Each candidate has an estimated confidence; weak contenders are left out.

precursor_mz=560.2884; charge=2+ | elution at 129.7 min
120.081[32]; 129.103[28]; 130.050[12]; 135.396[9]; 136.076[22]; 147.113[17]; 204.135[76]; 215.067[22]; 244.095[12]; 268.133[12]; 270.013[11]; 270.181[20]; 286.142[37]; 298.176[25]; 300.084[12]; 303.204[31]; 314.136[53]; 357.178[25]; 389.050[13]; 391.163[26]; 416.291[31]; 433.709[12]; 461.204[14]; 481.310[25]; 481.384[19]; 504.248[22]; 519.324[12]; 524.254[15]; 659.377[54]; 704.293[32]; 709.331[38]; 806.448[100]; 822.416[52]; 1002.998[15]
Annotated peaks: 120.081 is imm. F, 129.103 is y1-H2O, 147.113 is y1, 204.135 is y2, 215.067 is b2, 244.095 is int NE, 270.181 is int LVG, 286.142 is a3, 303.204 is y3, 314.136 is b3, 357.178 is int NEL, 391.163 is int FNE, 416.291 is y4, 461.204 is b4, 504.248 is int FNEL, 659.377 is y6, 704.293 is b6, 806.448 is y7
What it could be:
#1 (fo)-GEVFNELVGK: 90%
Elemental formula: C50H78N12O17
Monoisotopic mass: 1118.5608 Da
Mass error: +1.3 ppm
Intensity explained: 68%
Bonds covered: 7 of 9
Residues the ladder does not order: G1-E2, N5-E6

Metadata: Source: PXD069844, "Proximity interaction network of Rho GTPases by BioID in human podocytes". Sample: Homo sapiens. Conditions of this sample: material: immortalized podocytes, streptavidin pulldown; treatment: BioID bait Cdc42; genotype: wild type. Digest: trypsin. The instrument was Orbitrap Fusion.